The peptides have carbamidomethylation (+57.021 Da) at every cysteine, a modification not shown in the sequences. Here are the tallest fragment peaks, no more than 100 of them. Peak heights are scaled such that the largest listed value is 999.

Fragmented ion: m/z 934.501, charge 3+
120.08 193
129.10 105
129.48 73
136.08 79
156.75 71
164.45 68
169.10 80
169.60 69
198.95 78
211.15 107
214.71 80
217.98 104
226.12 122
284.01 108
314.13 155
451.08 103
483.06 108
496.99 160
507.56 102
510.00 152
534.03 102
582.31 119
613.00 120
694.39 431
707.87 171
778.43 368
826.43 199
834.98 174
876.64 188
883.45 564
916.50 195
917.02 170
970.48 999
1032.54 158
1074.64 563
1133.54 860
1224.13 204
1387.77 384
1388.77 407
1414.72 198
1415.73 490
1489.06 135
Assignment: NKLPRPAPSLPTDPALYSGPFPFYR
Est. probability: 0.90
Theoretical neutral mass: 2800.4701 Da; Intensity explained: 71%; Bond coverage: 8 of 24; Species: Homo sapiens
Assigned peaks:
y4	582.31
y6	826.43
y7	883.45
y8	970.48
y9	1133.54
y12	1414.72
y12++	707.87
b10	1074.64
b13	1387.77
b13++	694.39
b15++	778.43
b16++	834.98
b17++	916.50
b2-NH3	226.12
b23-NH3++	1224.13
internal-PA	169.10
internal-LP	211.15
internal-PTD	314.13
Imm-F	120.08
Imm-Y	136.08
b13 M+1	1388.77

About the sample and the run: The sample was obtained from Homo sapiens. Digestion of the proteins employed trypsin. Peptides were fragmented with HCD.